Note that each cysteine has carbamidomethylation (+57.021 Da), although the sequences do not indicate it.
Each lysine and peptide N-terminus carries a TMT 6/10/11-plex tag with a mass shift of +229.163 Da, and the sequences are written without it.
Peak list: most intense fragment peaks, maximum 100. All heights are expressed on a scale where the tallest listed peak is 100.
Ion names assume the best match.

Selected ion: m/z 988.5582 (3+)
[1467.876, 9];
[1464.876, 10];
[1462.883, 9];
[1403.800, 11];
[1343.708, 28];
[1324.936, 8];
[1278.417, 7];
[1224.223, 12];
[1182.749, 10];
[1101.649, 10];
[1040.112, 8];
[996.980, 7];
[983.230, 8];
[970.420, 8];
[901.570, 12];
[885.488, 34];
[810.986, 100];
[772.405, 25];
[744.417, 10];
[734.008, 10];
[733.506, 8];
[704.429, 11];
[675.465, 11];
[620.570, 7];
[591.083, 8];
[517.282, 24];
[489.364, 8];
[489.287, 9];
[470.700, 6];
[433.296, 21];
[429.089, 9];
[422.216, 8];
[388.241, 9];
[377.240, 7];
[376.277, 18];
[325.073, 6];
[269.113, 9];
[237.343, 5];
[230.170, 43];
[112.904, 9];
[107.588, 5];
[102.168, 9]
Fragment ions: y1 +K at 376.277; y2 +I at 489.364; y4 +VS at 675.465; y6 +PE at 901.570; y9 +PLA at 1182.749; y13++ at 810.986; y17++ at 1040.112; b2 +GT at 388.241; b3 +E at 517.282; b6 +PSA at 772.405; b7 +L at 885.488; b11 at 1343.708; a3 at 489.287; a6 at 744.417; intact tag at 230.170
Rank 1: GTEPSALPFVDPNARPLAPEVSIK
ID confidence: 0.90
PTMs: only the fixed ones; Elemental formula: C129[13C]8H221N31[15N]2O39; Monoisotopic mass: 2962.6534 Da; Precursor mass error: -0.2 ppm; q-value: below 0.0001; From protein: Multifunctional protein CAD (Cad, A0A8I5ZMM2); Residues: 221-244; Organism: Rattus norvegicus; Order not shown by the fragments: G1-T2, P4-A6, P8-D11, P12-R15, P16-A18, P19-E20, V21-S22

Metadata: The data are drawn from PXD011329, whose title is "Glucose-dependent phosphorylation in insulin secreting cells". The sample derives from Rattus norvegicus. Recorded for this sample: strain: INS-1E; material: cell lysate; medium: Krebs-Ringer bicarbonate HEPES buffer; multiplexed conditions: high glucose 16.7 mM and low glucose 2.5 mM at 5, 30 and 60 min. The enzyme used for digestion was trypsin. The instrument in this experiment was LTQ Orbitrap Elite.